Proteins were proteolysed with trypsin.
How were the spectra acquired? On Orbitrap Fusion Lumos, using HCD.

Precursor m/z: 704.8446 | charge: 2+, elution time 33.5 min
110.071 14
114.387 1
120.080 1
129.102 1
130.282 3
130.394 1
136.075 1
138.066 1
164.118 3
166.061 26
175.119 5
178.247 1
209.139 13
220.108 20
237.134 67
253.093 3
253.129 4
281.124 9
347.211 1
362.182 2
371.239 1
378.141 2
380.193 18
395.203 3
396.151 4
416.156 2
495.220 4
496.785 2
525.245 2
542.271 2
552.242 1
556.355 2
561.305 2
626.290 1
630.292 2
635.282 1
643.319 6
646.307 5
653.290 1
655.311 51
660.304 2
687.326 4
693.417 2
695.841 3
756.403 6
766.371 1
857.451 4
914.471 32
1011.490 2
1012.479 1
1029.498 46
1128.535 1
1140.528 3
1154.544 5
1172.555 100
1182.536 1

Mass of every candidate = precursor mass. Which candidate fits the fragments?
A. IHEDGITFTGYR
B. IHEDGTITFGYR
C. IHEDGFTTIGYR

Answer: B
Tally of matched b and y ions: 10 for A, 13 for B and 8 for C.

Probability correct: 0.99
Fragment assignments:
110.071	immonium H
120.080	immonium F
136.075	immonium Y
175.119	y1
362.182	b3-18
380.193	b3
395.203	y3
495.220	b4
525.245	y4-17
542.271	y4
552.242	b5
626.290	y5-17
635.282	b6-18
643.319	y5
653.290	b6
695.841	parent-18^2
756.403	y6
766.371	b7
857.451	y7
914.471	y8
1011.490	y9-18
1012.479	y9-17
1029.498	y9
1140.528	y10-18